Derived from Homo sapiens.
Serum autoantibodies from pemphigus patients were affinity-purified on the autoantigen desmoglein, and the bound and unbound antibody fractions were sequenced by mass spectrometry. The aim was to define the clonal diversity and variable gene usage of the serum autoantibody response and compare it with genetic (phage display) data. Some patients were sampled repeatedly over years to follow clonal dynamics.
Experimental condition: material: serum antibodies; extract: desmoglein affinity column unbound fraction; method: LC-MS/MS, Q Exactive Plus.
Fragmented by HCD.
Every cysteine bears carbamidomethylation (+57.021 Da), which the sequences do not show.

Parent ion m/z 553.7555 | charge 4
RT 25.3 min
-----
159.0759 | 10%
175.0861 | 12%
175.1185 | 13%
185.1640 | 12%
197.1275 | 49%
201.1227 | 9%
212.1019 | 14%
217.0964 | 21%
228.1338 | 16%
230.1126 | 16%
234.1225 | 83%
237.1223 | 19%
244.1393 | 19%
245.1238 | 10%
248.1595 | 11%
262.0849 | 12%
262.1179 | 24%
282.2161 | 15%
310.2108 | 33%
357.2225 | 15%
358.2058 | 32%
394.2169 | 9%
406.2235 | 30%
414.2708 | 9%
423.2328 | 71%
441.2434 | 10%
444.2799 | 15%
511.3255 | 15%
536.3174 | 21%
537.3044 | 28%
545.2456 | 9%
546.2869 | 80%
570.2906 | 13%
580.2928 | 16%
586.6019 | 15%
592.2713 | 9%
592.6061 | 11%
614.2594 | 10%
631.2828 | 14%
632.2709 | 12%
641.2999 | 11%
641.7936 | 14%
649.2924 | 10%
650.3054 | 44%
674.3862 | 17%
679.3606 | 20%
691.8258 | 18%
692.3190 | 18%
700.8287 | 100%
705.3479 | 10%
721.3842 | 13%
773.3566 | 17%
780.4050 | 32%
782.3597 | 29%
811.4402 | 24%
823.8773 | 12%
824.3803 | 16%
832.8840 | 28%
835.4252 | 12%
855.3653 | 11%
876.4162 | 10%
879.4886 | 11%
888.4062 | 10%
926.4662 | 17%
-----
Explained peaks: y2 +TK 248.1595 | y5 +PSN 546.2869 | y6 +K 674.3862 | y7 +H 811.4402 | y7++ 406.2235 | y8 +D 926.4662 | y10++ +NV 570.2906 | y11++ +C 650.3054 | y12++ +T 700.8287 | y13++ +Y 782.3597 | y14++ +T 832.8840 | b2 +NF 262.1179 | b6 649.2924 | y11-H2O++ 641.2999 | y11-NH3++ 641.7936 | y12-H2O++ 691.8258 | y12-NH3++ 692.3190 | y13-H2O++ 773.3566 | y14-H2O++ 823.8773 | y14-NH3++ 824.3803 | y15-NH3++ 888.4062 | b6-H2O 631.2828 | b6-NH3 632.2709 | a2 234.1225 | internal-GT 159.0759 | internal-TQ-H2O 212.1019 | internal-TQ 230.1126 | internal-TC 262.0849
Plausible peptides: {"NFGTQTYTCNVDHKPSNTK": 0.99}
Formula: C93H142N28O33S
Monoisotopic mass: 2211.0015 Da
Mass error: -3.9 ppm
Share of listed intensity explained: 52%
Cleavages seen: 11 of 18
Observed mass: 2210.993 Da
Order not shown by the fragments: N1-F2, G3-Q5, N10-V11, P15-N17, T18-K19